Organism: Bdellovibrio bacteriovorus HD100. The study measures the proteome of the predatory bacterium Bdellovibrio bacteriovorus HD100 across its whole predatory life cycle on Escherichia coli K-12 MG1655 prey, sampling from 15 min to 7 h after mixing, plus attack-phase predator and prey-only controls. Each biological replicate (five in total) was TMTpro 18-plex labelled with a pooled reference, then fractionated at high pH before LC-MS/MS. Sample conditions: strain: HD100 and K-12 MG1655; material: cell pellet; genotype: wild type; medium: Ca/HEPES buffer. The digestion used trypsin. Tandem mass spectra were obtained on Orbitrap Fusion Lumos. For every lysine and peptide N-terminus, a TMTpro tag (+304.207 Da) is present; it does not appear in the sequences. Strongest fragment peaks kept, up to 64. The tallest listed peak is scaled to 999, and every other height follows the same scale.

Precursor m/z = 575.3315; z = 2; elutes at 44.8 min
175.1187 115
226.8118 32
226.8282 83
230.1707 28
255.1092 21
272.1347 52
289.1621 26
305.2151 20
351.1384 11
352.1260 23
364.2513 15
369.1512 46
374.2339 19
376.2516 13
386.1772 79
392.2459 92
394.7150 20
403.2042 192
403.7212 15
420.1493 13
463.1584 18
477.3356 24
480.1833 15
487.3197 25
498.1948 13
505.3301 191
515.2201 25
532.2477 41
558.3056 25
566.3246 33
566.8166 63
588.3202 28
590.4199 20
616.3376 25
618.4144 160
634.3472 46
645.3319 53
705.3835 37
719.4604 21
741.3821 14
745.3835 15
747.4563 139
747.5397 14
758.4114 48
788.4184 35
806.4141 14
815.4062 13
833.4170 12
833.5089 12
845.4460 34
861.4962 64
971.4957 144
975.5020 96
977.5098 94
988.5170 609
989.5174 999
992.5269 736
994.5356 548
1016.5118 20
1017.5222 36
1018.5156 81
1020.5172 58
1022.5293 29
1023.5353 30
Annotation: 175.1187 y(1), 289.1621 y(2), 403.2042 y(3), 532.2477 y(4), 645.3319 y(5), 758.4114 y(6), 392.2459 b(1), 505.3301 b(2), 618.4144 b(3), 747.4563 b(4), 861.4962 b(5), 272.1347 y(2)-NH3, 386.1772 y(3)-NH3, 515.2201 y(4)-NH3, 741.3821 y(6)-NH3, 487.3197 b(2)-H2O, 364.2513 a(1), 477.3356 a(2), 590.4199 a(3), 719.4604 a(4), 833.5089 a(5), 566.3246 precursor-H2O^2, 566.8166 precursor-NH3^2, 305.2151 cleaved tag
Suggested sequence: SLLENNR
Certainty: 99%
Close rivals: -
Chemical formula: C42[13C]7H85N13[15N]2O16
Calculated mass: 1148.6474 Da
Error: +0.9 ppm
Matched intensity: 27%
Backbone bonds with an ion: 6 of 6
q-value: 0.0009
From protein: ABC-type transport system involved in gliding motility (gldG, Q6MP41)
Observed mass: 1148.648 Da